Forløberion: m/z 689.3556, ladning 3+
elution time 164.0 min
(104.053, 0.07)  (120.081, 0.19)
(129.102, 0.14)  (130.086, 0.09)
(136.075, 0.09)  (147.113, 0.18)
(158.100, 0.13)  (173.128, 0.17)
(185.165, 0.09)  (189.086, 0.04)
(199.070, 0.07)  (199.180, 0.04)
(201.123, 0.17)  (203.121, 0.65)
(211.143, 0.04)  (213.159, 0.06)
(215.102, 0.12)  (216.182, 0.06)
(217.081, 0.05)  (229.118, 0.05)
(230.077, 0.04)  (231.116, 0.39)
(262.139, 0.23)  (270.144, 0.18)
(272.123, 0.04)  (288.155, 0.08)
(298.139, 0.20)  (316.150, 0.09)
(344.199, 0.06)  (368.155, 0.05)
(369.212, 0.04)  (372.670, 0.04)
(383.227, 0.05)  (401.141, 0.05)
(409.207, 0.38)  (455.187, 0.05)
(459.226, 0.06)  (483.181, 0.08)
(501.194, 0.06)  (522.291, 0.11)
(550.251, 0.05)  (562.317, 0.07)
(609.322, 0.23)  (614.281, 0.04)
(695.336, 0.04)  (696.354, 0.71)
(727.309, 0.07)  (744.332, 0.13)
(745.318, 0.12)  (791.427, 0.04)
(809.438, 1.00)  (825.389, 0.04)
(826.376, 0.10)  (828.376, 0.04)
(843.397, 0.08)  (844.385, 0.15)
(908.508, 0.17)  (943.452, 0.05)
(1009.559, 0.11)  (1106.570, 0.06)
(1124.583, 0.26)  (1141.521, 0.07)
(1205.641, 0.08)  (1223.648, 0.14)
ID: MVIDGGNGVVDTVISSIFDK
Match probability: 0.99
Competing matches: -
Formula: C90H148N22O31S | Calculated monoisotopic mass: 2065.0402 Da | Intensity explained: 84% | Cleavages seen: 15 of 19 | Neutral mass: 2065.045 Da
Peak annotations: imm(M) = 104.053, imm(F) = 120.081, y1-H2O = 129.102, y1-NH3 = 130.086, y1 = 147.113, internal-TV-CO = 173.128, internal-VI-CO = 185.165, internal-DT-CO = 189.086, internal-DT-H2O = 199.070, internal-TV = 201.123, a2 = 203.121, internal-VI = 213.159, internal-VD = 215.102, internal-DT = 217.081, internal-ID = 229.118, internal-DGG = 230.077, b2 = 231.116, y2 = 262.139, internal-ISS-H2O = 270.144, internal-ISS = 288.155, internal-VDT-H2O = 298.139, internal-VDT = 316.150, b3 = 344.199, y3 = 409.207, b4 = 459.226, y4 = 522.291, y5 = 609.322, y6 = 696.354, b8-NH3 = 727.309, b8 = 744.332, y7-H2O = 791.427, y7 = 809.438, b9-H2O = 825.389, b9-NH3 = 826.376, b9 = 843.397, y8 = 908.508, y9 = 1009.559, y10-H2O = 1106.570, y10 = 1124.583, b12-NH3 = 1141.521, y11-H2O = 1205.641, y11 = 1223.648

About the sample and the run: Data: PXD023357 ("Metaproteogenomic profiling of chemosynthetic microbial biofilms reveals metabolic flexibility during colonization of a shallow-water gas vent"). The sample was digested using trypsin.